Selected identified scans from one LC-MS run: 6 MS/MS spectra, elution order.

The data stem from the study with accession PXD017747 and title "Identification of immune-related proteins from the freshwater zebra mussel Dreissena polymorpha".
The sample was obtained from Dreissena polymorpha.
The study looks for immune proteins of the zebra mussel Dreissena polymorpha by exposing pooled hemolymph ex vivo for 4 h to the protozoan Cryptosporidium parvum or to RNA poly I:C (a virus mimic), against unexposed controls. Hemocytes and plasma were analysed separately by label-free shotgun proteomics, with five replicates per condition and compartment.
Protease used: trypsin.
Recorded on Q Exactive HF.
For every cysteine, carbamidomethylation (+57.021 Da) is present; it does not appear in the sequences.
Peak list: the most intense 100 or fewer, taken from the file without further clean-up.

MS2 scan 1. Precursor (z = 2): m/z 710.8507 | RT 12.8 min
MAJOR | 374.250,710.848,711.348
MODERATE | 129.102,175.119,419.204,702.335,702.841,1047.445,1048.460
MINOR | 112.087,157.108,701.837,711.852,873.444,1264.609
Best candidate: RFDEQAANDKAR
P(correct): 90%
Also possible: none
Peak identities: 175.119 [y_1]; 374.250 [y_3]; 873.444 [y_8]; 419.204 [b_3]; 1047.445 [b_9]; 157.108 [y_1-H2O]; 701.837 [prec-H2O(2+)]; 702.335 [prec-NH3(2+)]; 710.848 [prec(2+)]; 112.087 [immonium R-NH3]; 702.841 [prec-NH3(2+) iso1]; 711.348 [prec(2+) iso1]; 711.852 [prec(2+) iso2]

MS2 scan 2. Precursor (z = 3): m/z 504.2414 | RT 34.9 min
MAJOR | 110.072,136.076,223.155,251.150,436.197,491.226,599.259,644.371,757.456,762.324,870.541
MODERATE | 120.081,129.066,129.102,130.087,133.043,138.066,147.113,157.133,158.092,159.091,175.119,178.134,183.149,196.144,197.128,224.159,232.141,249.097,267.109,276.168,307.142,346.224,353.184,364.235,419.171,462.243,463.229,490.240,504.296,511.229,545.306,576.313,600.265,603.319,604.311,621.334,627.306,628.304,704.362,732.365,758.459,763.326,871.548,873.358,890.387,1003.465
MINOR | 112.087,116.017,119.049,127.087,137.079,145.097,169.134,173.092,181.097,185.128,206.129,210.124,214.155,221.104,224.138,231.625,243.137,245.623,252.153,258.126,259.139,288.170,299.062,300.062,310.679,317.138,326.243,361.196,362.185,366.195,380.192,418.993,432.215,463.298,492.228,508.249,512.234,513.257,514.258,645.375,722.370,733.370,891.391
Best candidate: QIEHLQYYCTR
P(correct): 99%
Also possible: none
Protein's organism: Dreissena polymorpha
Peak identities: 175.119 [y_1]; 276.168 [y_2]; 436.197 [y_3]; 599.259 [y_4]; 762.324 [y_5]; 890.387 [y_6]; 1003.465 [y_7]; 508.249 [b_4]; 621.334 [b_5]; 158.092 [y_1-NH3]; 259.139 [y_2-NH3]; 419.171 [y_3-NH3]; 873.358 [y_6-NH3]; 224.138 [b_2-H2O]; 353.184 [b_3-H2O]; 490.240 [b_4-H2O]; 491.226 [b_4-NH3]; 245.623 [b_4-H2O(2+)]; 603.319 [b_5-H2O]; 604.311 [b_5-NH3]; 732.365 [b_6-NH3]; 366.195 [b_6-H2O(2+)]; 214.155 [a_2]; 362.185 [internal IEH-H2O]; 380.192 [internal IEH]; 110.072 [immonium H]; 112.087 [immonium R-NH3]; 133.043 [immonium C(cam)]; 136.076 [immonium Y]; 137.079 [immonium Y iso1]; 492.228 [b_4-NH3 iso1]; 600.265 [y_4 iso1]; 733.370 [b_6-NH3 iso1]; 763.326 [y_5 iso1]; 891.391 [y_6 iso1]
Likely interfering peptide: HIIVLAEGR, 2+, precursor 504.30. Ions: 232.141 [y_2]; 251.150 [b_2]; 364.235 [b_3]; 545.306 [y_5]; 644.371 [y_6]; 757.456 [y_7]; 870.541 [y_8]

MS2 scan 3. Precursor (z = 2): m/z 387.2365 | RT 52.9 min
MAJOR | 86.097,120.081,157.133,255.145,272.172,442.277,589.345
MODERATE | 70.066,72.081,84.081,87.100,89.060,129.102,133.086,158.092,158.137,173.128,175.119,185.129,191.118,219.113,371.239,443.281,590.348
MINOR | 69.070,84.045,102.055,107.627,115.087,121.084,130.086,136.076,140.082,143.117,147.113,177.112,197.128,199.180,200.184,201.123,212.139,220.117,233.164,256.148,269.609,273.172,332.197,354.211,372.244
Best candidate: ALFAVPR
P(correct): 98%
Also possible: none
Peak identities: 175.119 [y_1]; 272.172 [y_2]; 371.239 [y_3]; 442.277 [y_4]; 589.345 [y_5]; 185.129 [b_2]; 332.197 [b_3]; 158.092 [y_1-NH3]; 255.145 [y_2-NH3]; 354.211 [y_3-NH3]; 157.133 [a_2]; 191.118 [internal FA-CO]; 197.128 [internal VP]; 219.113 [internal FA]; 70.066 [immonium P]; 72.081 [immonium V]; 86.097 [immonium L/I]; 120.081 [immonium F]; 87.100 [immonium L/I iso1]; 121.084 [immonium F iso1]; 158.137 [a_2 iso1]; 220.117 [internal FA iso1]; 256.148 [y_2-NH3 iso1]; 273.172 [y_2 iso1]; 372.244 [y_3 iso1]; 443.281 [y_4 iso1]; 590.348 [y_5 iso1]

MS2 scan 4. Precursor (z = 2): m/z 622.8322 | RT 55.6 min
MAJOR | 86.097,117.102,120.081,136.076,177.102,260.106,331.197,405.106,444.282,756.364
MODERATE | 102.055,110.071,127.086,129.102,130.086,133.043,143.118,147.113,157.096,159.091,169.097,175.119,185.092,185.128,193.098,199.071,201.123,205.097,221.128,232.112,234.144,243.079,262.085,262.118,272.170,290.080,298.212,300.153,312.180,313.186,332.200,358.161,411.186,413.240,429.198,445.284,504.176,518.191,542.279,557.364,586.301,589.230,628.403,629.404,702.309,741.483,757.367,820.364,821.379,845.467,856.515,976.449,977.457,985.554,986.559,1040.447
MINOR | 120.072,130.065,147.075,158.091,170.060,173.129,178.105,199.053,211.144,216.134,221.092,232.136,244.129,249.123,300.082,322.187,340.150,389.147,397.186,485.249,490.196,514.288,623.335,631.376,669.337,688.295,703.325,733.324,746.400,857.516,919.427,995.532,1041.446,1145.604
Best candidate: VCEDIAILPSK
P(correct): 99%
Also possible: none
Protein's organism: Dreissena polymorpha
Peak identities: 147.113 [y_1]; 234.144 [y_2]; 331.197 [y_3]; 444.282 [y_4]; 557.364 [y_5]; 628.403 [y_6]; 741.483 [y_7]; 856.515 [y_8]; 985.554 [y_9]; 260.106 [b_2]; 389.147 [b_3]; 504.176 [b_4]; 688.295 [b_6]; 129.102 [y_1-H2O]; 130.086 [y_1-NH3]; 216.134 [y_2-H2O]; 313.186 [y_3-H2O]; 232.112 [a_2]; 298.212 [internal IAI]; 300.153 [internal DIA]; 340.150 [internal EDI-H2O]; 358.161 [internal EDI]; 405.106 [internal CED]; 413.240 [internal DIAI]; 429.198 [internal EDIA]; 518.191 [internal CEDI]; 86.097 [immonium L/I]; 102.055 [immonium E]; 133.043 [immonium C(cam)]; 332.200 [y_3 iso1]; 445.284 [y_4 iso1]; 629.404 [y_6 iso1]; 857.516 [y_8 iso1]; 986.559 [y_9 iso1]

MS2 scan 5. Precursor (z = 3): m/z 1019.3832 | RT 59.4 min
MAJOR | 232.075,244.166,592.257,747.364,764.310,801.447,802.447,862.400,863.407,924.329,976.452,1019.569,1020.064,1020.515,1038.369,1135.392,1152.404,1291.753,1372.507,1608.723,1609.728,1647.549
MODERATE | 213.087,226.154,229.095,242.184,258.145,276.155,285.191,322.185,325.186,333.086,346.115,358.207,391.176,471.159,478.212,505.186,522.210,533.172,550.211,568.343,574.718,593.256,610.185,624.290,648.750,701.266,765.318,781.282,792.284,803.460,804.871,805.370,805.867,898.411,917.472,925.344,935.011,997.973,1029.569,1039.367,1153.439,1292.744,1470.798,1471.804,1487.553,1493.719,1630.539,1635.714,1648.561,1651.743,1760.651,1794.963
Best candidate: CANGFCVQNNMLCDGYNNCGDNSDEK
P(correct): 99%
Also possible: none
Protein's organism: Dreissena polymorpha
Peak identities: 276.155 [y_2]; 391.176 [y_3]; 478.212 [y_4]; 592.257 [y_5]; 764.310 [y_7]; 924.329 [y_8]; 1038.369 [y_9]; 1152.404 [y_10]; 1372.507 [y_12]; 1487.553 [y_13]; 1647.549 [y_14]; 1760.651 [y_15]; 232.075 [b_2]; 346.115 [b_3]; 550.211 [b_5]; 258.145 [y_2-H2O]; 1135.392 [y_10-NH3]; 1630.539 [y_14-NH3]; 533.172 [b_5-NH3]; 792.284 [b_7-NH3]; 522.210 [a_5]; 229.095 [internal NN]; 333.086 [internal CDG]; 593.256 [y_5 iso1]; 765.318 [y_7 iso1]; 1039.367 [y_9 iso1]; 1648.561 [y_14 iso1]

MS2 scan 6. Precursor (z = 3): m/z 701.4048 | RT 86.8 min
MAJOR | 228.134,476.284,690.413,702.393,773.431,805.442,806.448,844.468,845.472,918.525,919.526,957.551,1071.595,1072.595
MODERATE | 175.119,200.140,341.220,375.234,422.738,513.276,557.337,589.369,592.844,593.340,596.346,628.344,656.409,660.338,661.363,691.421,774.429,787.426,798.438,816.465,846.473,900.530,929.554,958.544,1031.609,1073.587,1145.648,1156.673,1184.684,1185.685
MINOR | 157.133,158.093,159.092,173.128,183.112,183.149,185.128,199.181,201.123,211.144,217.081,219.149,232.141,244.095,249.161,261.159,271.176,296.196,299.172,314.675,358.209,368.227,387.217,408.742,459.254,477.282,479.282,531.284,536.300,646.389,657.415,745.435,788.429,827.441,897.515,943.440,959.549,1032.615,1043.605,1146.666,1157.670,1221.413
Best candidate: IRNEFLALNLLDTITSLR
P(correct): 99%
Also possible: none
Protein's organism: Dreissena polymorpha
Peak identities: 175.119 [y_1]; 375.234 [y_3]; 476.284 [y_4]; 589.369 [y_5]; 690.413 [y_6]; 805.442 [y_7]; 918.525 [y_8]; 1031.609 [y_9]; 1145.648 [y_10]; 513.276 [b_4]; 773.431 [b_6]; 387.217 [b_6(2+)]; 844.468 [b_7]; 422.738 [b_7(2+)]; 957.551 [b_8]; 479.282 [b_8(2+)]; 1071.595 [b_9]; 536.300 [b_9(2+)]; 1184.684 [b_10]; 592.844 [b_10(2+)]; 158.093 [y_1-NH3]; 271.176 [y_2-NH3]; 358.209 [y_3-NH3]; 459.254 [y_4-NH3]; 787.426 [y_7-H2O]; 827.441 [b_7-NH3]; 745.435 [a_6]; 929.554 [a_8]; 1043.605 [a_9]; 157.133 [internal LA-CO]; 173.128 [internal SL-CO]; 183.112 [internal SL-H2O]; 185.128 [internal LA]; 200.140 [internal LN-CO]; 201.123 [internal SL]; 217.081 [internal DT]; 228.134 [internal LN]; 244.095 [internal NE]; 261.159 [internal FL]; 299.172 [internal ALN]; 341.220 [internal LNL]; 593.340 [b_10(2+) iso1]; 691.421 [y_6 iso1]; 774.429 [b_6 iso1]; 788.429 [y_7-H2O iso1]; 806.448 [y_7 iso1]; 845.472 [b_7 iso1]; 846.473 [b_7 iso2]; 919.526 [y_8 iso1]; 1032.615 [y_9 iso1]; 1072.595 [b_9 iso1]; 1185.685 [b_10 iso1]